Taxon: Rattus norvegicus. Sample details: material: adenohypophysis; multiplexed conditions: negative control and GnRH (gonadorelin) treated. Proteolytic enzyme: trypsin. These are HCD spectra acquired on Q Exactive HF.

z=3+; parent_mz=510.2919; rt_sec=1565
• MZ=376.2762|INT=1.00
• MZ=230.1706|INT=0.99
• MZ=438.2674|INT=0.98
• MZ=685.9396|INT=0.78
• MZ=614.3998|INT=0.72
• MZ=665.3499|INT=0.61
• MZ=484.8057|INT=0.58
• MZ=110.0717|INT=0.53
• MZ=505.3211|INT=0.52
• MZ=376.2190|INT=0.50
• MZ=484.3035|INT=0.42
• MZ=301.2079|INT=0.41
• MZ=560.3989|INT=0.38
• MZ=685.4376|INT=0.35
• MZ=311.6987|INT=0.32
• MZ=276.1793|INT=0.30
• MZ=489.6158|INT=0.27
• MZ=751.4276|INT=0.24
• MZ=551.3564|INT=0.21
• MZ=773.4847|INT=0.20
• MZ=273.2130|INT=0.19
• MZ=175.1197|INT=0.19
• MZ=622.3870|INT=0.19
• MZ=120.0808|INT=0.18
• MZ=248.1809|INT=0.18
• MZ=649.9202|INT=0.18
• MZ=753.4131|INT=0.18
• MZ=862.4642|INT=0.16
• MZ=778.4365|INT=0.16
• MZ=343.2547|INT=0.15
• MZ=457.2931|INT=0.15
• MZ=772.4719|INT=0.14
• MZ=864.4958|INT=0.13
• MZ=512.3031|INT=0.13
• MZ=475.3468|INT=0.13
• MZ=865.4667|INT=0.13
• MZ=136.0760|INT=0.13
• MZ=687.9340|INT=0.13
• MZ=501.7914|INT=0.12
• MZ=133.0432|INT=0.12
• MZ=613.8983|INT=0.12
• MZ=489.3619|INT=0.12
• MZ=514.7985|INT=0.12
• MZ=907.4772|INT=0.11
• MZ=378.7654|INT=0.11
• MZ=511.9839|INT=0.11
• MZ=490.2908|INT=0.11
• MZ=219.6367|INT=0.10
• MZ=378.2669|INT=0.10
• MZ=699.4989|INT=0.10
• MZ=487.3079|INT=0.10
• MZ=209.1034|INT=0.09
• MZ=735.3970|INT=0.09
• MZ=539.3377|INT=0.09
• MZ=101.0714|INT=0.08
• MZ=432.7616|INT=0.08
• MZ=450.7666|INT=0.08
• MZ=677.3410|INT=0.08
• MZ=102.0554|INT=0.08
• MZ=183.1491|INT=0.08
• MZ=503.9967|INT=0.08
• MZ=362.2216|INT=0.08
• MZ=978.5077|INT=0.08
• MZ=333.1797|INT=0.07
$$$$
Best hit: (tmt)-AHIAQ(deam)LC(cam)EK(tmt)
Certainty: 0.99
Next best: n/a
Modifications: a TMT 6/10/11-plex tag on the N-terminus, deamidation on Q5, carbamidomethylation on C7 and a TMT 6/10/11-plex tag on K9 | Elemental formula: C61[13C]8H115N15[15N]2O19S | Share of listed intensity explained: 50% | Bonds covered: 8 of 8 | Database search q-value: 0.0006 | Protein match: Clathrin heavy chain 1 (Cltc, P11442) | Protein positions: 611-619 | Neutral mass: 1527.854 Da
Interpreted peaks: 102.0554: E immonium; 110.0717: H immonium; 133.0432: C(cam) immonium; 219.6367: b2++; 230.1706: tag ion; 273.2130: a1; 276.1793: b3++; 301.2079: b1; 311.6987: b4++; 333.1797: y3++; 376.2190: b5++; 376.2762: y1; 432.7616: b6++; 438.2674: b2; 487.3079: y2-H2O; 505.3211: y2; 551.3564: b3; 622.3870: b4; 665.3499: y3; 751.4276: b5; 778.4365: y4; 907.4772: y5; 978.5077: y6